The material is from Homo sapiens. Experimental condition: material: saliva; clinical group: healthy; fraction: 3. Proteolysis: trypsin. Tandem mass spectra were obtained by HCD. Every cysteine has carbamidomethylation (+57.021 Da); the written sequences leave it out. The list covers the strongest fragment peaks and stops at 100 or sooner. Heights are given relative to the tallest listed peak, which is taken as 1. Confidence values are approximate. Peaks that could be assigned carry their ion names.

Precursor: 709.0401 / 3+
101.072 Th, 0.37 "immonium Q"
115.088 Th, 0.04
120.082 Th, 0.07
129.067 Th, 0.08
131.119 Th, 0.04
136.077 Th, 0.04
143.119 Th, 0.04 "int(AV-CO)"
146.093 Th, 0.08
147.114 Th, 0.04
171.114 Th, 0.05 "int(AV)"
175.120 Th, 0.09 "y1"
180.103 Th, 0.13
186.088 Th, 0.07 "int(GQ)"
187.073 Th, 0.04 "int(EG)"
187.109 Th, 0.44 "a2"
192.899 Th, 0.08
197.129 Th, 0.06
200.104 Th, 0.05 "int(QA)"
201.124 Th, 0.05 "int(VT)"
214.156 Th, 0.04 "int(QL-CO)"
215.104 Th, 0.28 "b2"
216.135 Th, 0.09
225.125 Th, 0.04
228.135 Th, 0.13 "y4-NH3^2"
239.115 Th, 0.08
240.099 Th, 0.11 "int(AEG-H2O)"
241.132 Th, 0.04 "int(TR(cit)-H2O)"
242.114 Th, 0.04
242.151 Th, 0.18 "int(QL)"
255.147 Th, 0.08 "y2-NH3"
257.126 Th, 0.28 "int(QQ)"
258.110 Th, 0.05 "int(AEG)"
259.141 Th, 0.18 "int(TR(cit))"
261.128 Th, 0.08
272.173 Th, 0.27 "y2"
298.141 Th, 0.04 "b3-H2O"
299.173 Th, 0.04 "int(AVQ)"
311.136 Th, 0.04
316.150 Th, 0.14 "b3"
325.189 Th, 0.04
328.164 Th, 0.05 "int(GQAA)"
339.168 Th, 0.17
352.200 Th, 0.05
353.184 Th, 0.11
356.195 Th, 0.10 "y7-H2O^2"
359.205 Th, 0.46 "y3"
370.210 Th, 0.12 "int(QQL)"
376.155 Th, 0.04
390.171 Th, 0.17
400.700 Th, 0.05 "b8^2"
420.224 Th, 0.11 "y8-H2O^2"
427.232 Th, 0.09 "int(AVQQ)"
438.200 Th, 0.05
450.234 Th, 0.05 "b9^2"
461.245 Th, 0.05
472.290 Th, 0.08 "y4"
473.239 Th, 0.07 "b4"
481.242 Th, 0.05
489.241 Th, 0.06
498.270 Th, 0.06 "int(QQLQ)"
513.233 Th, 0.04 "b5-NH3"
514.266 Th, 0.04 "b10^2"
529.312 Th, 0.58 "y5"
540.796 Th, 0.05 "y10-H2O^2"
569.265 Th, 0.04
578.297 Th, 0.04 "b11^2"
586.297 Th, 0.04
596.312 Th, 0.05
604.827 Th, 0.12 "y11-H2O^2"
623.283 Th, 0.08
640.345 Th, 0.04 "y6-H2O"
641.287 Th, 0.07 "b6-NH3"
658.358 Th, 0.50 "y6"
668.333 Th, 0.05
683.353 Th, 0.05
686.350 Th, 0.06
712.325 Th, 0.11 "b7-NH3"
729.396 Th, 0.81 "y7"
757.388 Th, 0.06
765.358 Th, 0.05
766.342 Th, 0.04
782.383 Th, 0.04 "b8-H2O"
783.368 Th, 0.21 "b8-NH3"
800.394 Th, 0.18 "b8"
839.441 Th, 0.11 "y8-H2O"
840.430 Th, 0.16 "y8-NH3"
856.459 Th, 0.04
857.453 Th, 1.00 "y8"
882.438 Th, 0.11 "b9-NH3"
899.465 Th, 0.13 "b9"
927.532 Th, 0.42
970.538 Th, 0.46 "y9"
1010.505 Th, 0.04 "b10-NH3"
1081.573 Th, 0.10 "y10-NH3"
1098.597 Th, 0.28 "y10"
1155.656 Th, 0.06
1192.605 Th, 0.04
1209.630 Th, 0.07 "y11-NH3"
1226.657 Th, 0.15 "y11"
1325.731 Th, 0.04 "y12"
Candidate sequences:
1. DVTR(cit)GQAAVQQLQAEGLSPR - confident, 98%
Monoisotopic mass: 2124.0923 Da
Precursor mass error: +2.9 ppm
Share of listed intensity explained: 77%
Protein: Carbonyl reductase [NADPH] 1 (CBR1, P16152)
Location: 39-58
Taxon: Homo sapiens
Neutral mass: 2124.098 Da